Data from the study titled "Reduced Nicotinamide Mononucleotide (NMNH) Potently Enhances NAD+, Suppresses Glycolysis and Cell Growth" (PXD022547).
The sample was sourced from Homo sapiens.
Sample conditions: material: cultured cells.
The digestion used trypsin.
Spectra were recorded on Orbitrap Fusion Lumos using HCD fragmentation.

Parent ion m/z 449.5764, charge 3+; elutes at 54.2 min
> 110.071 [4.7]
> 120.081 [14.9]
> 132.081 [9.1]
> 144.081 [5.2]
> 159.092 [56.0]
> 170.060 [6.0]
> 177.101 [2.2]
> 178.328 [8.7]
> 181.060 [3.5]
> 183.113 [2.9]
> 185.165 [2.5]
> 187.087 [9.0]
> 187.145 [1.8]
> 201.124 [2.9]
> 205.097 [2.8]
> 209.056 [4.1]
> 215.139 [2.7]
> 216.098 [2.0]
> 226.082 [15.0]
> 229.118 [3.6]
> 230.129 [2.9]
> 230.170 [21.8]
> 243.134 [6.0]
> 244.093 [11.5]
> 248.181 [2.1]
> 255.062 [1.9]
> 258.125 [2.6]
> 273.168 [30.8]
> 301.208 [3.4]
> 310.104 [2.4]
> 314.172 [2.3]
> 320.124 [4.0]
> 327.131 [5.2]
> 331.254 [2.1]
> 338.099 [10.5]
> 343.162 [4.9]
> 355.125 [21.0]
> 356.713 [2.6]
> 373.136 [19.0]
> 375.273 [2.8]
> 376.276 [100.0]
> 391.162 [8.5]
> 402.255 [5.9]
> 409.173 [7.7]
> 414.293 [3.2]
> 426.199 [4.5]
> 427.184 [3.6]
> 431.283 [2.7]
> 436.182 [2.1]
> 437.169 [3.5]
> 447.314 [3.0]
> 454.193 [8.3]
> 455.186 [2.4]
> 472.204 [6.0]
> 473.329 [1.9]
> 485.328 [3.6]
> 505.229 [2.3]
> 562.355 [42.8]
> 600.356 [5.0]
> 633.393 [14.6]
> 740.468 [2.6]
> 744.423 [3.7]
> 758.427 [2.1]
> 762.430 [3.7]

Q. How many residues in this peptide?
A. Peptide length = 9 residues.

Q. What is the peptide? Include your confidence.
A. ENEVLEAWK(tmt)
Assignment confidence: 99%

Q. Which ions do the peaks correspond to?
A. 159.092 imm(W), 201.124 int. EV-CO, 215.139 int. LE-CO, 216.098 a2+, 226.082 b2-H2O+, 229.118 int. EV, 230.129 int. AW-CO, 230.170 whole tag, 243.134 int. LE, 244.093 b2+, 258.125 int. AW, 273.168 y2-NH3++, 314.172 int. LEA, 343.162 int. NEV, 355.125 b3-H2O+, 373.136 b3+, 376.276 y1+, 454.193 b4-H2O+, 472.204 b4+, 562.355 y2+, 633.393 y3+, 744.423 y4-H2O+, 762.430 y4+

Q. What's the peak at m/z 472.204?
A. You are looking at b4+ at m/z 472.204, which corresponds to the first 4 residues (ENEV), charge 1+.

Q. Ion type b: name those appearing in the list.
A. b2, b3 and b4.

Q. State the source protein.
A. Spectrin beta chain, non-erythrocytic 1 (SPTBN1, Q01082), residues 1886 to 1894.